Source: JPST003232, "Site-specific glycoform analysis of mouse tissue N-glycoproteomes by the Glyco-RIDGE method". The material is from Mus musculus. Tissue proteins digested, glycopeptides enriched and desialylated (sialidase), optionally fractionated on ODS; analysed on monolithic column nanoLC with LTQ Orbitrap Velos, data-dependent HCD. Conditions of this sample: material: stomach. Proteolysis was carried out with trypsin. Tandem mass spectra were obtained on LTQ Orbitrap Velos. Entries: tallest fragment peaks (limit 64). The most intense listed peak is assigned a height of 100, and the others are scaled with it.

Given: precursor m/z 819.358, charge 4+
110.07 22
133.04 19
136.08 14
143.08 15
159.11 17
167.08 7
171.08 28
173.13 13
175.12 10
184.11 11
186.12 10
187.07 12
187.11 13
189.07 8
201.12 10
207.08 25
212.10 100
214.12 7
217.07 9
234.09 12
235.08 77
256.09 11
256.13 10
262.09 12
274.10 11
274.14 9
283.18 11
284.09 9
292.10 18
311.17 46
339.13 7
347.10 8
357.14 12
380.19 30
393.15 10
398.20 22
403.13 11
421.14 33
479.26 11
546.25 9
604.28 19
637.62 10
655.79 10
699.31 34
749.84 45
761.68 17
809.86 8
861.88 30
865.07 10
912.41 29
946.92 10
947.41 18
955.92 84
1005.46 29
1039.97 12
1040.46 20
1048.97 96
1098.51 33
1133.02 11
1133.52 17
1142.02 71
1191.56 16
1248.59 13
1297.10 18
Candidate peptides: {"M[Oxidation]SGEC[Carbamidomethyl]TPNVSVSVSTSHTSMSGSSSR[Methyl]GGGSGGGR": "likely"}
Explained peaks: 110.07 = immonium H; 133.04 = immonium C(cam); 159.11 = internal VS-CO; 171.08 = b2-CH4SO; 175.12 = y1; 184.11 = internal PN-CO; 186.12 = internal NV-CO; 187.07 = internal GE; 187.11 = internal VS; 207.08 = a2; 212.10 = internal PN; 214.12 = internal NV; 217.07 = b2-H2O; 234.09 = internal C[Carbamidomethyl]T-CO; 235.08 = b2; 256.09 = internal SGE-H2O; 256.13 = internal SVS-H2O; 262.09 = internal C[Carbamidomethyl]T; 274.10 = internal SGE; 274.14 = internal SVS; 292.10 = b3; 311.17 = internal PNV; 347.10 = internal GEC[Carbamidomethyl]; 357.14 = b4-CH4SO; 393.15 = a4; 398.20 = internal PNVS; 403.13 = b4-H2O; 421.14 = b4; 604.28 = y8; 637.62 = y21+++; 655.79 = y15++; 699.31 = y16++; 749.84 = y17++; 761.68 = y25+++; 809.86 = y18-NH3++; 861.88 = y19++; 865.07 = y28+++; 912.41 = y20++; 946.92 = y21-H2O++; 947.41 = y21-NH3++; 955.92 = y21++; 1005.46 = y22++; 1039.97 = y23-H2O++; 1040.46 = y23-NH3++; 1048.97 = y23++; 1098.51 = y24++; 1133.02 = y25-H2O++; 1133.52 = y25-NH3++; 1142.02 = y25++; 1191.56 = y26++; 1248.59 = y27++; 1297.10 = y28++